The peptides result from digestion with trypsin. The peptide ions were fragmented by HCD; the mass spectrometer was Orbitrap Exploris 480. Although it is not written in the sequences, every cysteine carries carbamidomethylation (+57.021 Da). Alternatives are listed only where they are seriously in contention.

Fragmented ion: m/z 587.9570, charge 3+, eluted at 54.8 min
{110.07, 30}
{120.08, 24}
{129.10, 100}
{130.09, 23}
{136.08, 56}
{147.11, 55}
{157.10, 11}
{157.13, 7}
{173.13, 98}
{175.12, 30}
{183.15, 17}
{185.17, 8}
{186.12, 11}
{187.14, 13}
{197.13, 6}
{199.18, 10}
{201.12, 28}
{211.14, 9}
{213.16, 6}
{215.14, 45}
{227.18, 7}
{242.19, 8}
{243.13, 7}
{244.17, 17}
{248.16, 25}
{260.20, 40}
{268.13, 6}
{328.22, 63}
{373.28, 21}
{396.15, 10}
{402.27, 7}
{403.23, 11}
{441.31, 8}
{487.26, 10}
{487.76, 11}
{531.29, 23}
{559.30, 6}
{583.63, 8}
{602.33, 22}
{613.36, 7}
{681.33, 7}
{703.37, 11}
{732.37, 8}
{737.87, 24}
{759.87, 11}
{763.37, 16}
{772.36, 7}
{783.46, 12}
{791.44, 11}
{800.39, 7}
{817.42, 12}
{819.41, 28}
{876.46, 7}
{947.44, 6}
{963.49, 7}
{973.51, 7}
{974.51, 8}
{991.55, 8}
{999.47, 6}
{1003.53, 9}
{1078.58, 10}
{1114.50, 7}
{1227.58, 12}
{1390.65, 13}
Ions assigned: 147.11 -> y1+ +K | 260.20 -> y2+ +I | 402.27 -> y4+ +AA | 1003.53 -> y9+ | 201.12 -> b2+ +SI | 129.10 -> y1-H2O+ | 130.09 -> y1-NH3+ | 242.19 -> y2-H2O+ | 173.13 -> a2+ | 396.15 -> int EEH | 110.07 -> immonium H | 136.08 -> immonium Y
Peptide: SIEEHYTEEELAAIK, moderate
Observed mass: 1760.849 Da